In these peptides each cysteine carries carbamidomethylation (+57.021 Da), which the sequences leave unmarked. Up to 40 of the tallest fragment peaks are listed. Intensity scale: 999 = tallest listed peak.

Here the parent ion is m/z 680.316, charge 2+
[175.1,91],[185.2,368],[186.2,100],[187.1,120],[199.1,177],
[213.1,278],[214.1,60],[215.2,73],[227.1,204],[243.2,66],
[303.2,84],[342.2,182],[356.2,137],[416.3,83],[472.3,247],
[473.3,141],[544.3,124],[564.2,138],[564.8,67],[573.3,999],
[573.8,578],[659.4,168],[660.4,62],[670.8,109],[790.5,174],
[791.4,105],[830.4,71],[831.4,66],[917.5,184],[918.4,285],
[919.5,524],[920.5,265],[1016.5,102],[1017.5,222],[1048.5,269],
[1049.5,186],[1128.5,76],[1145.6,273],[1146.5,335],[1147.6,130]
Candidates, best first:
- VDPEEMDQIQR, 99%
Monoisotopic mass: 1358.6136 Da
Explained intensity: 46%
Bonds covered: 9 of 10
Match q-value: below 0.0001
Observed mass: 1358.617 Da
Matched peaks: 175.1: y1 +R, 303.2: y2 +Q, 416.3: y3 +I, 544.3: y4 +Q, 659.4: y5 +D, 790.5: y6 +M, 919.5: y7 +E, 1048.5: y8 +E, 1145.6: y9 +P, 573.3: y9^2+, 215.2: b2 +VD, 1128.5: y9-NH3, 187.1: a2, 660.4: y5 13C, 791.4: y6 13C, 920.5: y7 13C, 1049.5: y8 13C

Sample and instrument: Organism: Nitrosopumilus maritimus SCM1. Protease: trypsin. The mass spectrometer was Orbitrap Fusion. Fragment masses are of low resolution, good to about 0.5 m/z.